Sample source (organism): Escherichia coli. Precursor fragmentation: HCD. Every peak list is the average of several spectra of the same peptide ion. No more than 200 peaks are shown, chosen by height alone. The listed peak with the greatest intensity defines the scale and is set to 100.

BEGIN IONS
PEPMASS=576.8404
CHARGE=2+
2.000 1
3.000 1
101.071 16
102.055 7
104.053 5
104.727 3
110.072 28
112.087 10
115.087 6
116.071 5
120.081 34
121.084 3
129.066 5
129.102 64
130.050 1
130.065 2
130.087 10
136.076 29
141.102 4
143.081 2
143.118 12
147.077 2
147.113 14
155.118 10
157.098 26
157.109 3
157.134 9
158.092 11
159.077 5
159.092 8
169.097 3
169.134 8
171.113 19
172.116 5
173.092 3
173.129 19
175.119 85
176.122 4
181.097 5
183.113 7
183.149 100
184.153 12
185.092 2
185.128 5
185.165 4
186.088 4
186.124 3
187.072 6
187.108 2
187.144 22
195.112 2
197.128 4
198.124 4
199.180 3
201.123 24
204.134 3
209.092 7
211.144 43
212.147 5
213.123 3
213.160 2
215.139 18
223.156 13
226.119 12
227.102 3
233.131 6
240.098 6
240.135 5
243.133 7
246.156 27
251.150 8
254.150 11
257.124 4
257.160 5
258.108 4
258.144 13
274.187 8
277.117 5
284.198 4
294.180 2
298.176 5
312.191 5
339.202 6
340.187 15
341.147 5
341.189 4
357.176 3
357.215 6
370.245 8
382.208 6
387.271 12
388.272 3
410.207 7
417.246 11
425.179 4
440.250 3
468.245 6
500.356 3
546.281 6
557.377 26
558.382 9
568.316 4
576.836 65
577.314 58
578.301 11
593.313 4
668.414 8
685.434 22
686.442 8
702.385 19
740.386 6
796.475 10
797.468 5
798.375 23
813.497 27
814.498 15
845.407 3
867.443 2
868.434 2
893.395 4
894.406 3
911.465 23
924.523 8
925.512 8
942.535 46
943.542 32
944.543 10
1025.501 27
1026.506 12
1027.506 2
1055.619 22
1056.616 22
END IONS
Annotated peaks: 175.119 is y1 +R | 274.187 is y2 +V | 387.271 is y3 +L | 500.356 is y4 +I | 557.377 is y5 +G | 685.434 is y6 +Q | 813.497 is y7 +Q | 942.535 is y8 +E | 1055.619 is y9 +L | 211.144 is b2 +PL | 340.187 is b3 +E | 468.245 is b4 +Q | 157.109 is y1-H2O | 158.092 is y1-NH3 | 257.160 is y2-NH3 | 370.245 is y3-NH3 | 668.414 is y6-NH3 | 796.475 is y7-NH3 | 924.523 is y8-H2O | 925.512 is y8-NH3 | 183.149 is a2 | 312.191 is a3 | 440.250 is a4 | 576.836 is precursor²⁺ | 284.198 is internal GIL | 101.071 is immonium Q | 102.055 is immonium E | 112.087 is immonium R-NH3 | 176.122 is y1 iso1 | 184.153 is a2 iso1 | 212.147 is b2 iso1 | 341.189 is b3 iso1 | 388.272 is y3 iso1 | 558.382 is y5 iso1 | 686.442 is y6 iso1 | 797.468 is y7-NH3 iso1 | 814.498 is y7 iso1 | 943.542 is y8 iso1 | 944.543 is y8 iso2 | 1056.616 is y9 iso1
First choice: PLEQQGILVR 0.99
Elemental formula: C51H89N15O15
Calculated mass: 1151.6663 Da
Explained intensity: 45%
Protein: Amino-acid acetyltransferase (argA, P0A6C5)
Protein positions: 315-324
Protein's organism: Escherichia coli